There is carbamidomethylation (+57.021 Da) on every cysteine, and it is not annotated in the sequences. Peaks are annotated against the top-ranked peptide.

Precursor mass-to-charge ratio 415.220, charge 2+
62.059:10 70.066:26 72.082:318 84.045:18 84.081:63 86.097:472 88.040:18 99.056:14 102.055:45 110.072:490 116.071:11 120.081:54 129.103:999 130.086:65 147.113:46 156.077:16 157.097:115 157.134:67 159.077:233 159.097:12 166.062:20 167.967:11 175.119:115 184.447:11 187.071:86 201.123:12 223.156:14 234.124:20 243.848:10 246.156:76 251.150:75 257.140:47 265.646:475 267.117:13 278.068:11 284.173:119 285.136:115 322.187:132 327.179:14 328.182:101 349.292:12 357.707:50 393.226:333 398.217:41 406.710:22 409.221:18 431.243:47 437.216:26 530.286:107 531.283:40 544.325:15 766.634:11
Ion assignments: 175.12 -> y_1+ | 246.16 -> y_2+ | 393.23 -> y_3+ | 530.29 -> y_4+ | 265.65 -> y_4++ | 322.19 -> y_5++ | 357.71 -> y_6++ | 187.07 -> b_2+ | 437.22 -> b_4+ | 88.04 -> a_1+ | 159.08 -> a_2+ | 409.22 -> a_4+ | 406.71 -> precursor-NH3++ | 223.16 -> internal LH-CO | 251.15 -> internal LH | 257.14 -> internal HF-CO | 285.14 -> internal HF | 398.22 -> internal LHF | 86.10 -> imm L/I | 110.07 -> imm H | 120.08 -> imm F
Proposed sequence: DALHFAR
P(correct): 0.99
Modified residues: none
Elemental formula: C37H56N12O10
Share of listed intensity explained: 57%
Backbone bonds with an ion: 6 of 6
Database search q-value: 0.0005
Source protein: Pyridoxine 5'-phosphate synthase (pdxJ, O26102)
Location: 137-143
Taxon: Helicobacter pylori
Measured neutral mass: 828.425 Da
Order taken from the database: none

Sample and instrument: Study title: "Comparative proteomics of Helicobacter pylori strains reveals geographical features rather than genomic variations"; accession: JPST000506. Proteins were proteolysed with trypsin.